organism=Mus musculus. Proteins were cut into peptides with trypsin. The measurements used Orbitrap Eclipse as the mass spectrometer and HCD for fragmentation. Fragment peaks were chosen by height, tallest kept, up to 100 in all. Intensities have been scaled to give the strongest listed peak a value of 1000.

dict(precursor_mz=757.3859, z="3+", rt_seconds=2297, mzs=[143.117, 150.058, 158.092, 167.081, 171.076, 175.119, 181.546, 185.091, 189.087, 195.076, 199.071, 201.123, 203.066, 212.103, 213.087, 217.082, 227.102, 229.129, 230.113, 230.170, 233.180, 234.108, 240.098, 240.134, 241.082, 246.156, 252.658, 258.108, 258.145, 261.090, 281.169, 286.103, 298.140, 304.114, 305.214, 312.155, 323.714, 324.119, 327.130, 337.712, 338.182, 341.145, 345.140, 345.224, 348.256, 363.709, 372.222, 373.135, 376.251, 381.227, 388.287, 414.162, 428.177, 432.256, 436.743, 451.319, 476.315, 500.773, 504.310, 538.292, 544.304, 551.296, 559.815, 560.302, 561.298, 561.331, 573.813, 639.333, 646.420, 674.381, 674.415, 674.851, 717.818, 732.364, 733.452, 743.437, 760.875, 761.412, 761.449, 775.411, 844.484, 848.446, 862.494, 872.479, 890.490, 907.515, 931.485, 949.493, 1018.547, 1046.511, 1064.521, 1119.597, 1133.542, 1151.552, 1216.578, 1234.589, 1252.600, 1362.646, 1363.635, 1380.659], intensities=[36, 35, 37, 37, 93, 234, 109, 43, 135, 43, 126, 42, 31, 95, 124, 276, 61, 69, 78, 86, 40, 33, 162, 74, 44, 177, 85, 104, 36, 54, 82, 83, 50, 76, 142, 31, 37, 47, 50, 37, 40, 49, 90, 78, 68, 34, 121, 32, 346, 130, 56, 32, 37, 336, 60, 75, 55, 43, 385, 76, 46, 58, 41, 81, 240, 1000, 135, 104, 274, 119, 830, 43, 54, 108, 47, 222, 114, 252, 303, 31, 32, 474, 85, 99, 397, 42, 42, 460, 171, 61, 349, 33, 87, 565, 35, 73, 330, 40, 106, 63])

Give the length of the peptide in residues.
A total of 19 residues.

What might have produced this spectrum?
[TMTpro]-AQGLSEQTSDTSSLESVAR
Probability correct: 99%

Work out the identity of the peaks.
561.331 is b(3), 674.415 is b(4), 1151.552 is y(11), 848.446 is y(8), 949.493 is y(9), 890.490 is b(6), 504.310 is b(2), 1064.521 is y(10), 376.251 is b(1), 432.256 is y(4), 1252.600 is y(12), 761.449 is b(5), 217.082 is int(SE), 646.420 is a(4), 761.412 is y(7), 561.298 is y(5), 175.119 is y(1), 743.437 is b(5)-H2O, 246.156 is y(2), 1018.547 is b(7), 240.098 is int(EQ-H2O), 305.214 is whole tag, 189.087 is int(TS), 199.071 is int(SE-H2O), 674.381 is y(6), 1363.635 is y(13)-NH3, 258.108 is int(EQ), 872.479 is b(6)-H2O, 212.103 is int(QT-H2O), 171.076 is int(TS-H2O), 345.140 is int(SEQ), 1133.542 is y(11)-H2O, 862.494 is a(6), 286.103 is int(TSD-H2O), 230.113 is int(QT), 345.224 is y(3), 304.114 is int(TSD), 240.134 is int(GLS-H2O), 1234.589 is y(12)-H2O, 229.129 is y(2)-NH3, 348.256 is a(1), 1380.659 is y(13), 1046.511 is y(10)-H2O, 476.315 is a(2), 327.130 is int(SEQ-H2O), 733.452 is a(5), 544.304 is b(3)-NH3, 931.485 is y(9)-H2O, 201.123 is int(LS), 1362.646 is y(13)-H2O, 158.092 is y(1)-NH3, 258.145 is int(GLS), 1119.597 is b(8), 203.066 is int(SD)

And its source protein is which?
Transcriptional repressor NF-X1 (Nfx1, B1AY10), residues 118 to 136.